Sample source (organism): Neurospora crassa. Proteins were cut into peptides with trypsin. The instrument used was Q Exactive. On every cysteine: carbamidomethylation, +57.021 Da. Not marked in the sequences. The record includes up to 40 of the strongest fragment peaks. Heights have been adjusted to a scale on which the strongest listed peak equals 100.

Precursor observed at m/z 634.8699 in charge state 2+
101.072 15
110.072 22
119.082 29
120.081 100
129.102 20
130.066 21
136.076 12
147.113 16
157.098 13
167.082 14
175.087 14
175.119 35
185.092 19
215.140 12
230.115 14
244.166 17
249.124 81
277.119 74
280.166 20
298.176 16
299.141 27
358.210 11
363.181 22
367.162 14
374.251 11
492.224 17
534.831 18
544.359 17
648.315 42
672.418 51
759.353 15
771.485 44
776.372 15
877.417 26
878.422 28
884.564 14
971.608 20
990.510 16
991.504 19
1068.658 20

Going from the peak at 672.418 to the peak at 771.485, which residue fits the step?
Subtraction gives 99.067, which matches the residue mass of valine (V) (99.068).

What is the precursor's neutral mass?
M = (m/z − 1.00728) × 2 = 1267.725 Da.

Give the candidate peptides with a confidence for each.
[Acetyl]-SAPSLVQAVAKR (99%)

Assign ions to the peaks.
imm. Q at 101.07, y1 at 175.12, PSL-H2O internal at 280.17, PSL internal at 298.18, b4-H2O at 367.16, y3 at 374.25, y10²⁺ at 534.83, y5 at 544.36, y6 at 672.42, y7 at 771.49, y8 at 884.56, y9 at 971.61, y10 at 1068.66

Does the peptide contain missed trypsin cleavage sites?
1 missed: after K11.

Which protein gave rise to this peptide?
Cytochrome b-c1 complex subunit 7 (qcr7, Q871K1), residues 2 to 13.

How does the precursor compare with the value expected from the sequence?
A theoretical m/z of 634.8697 puts the error at +0.3 ppm.

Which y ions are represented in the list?
y1, y3, y5, y6, y7, y8, y9 and y10.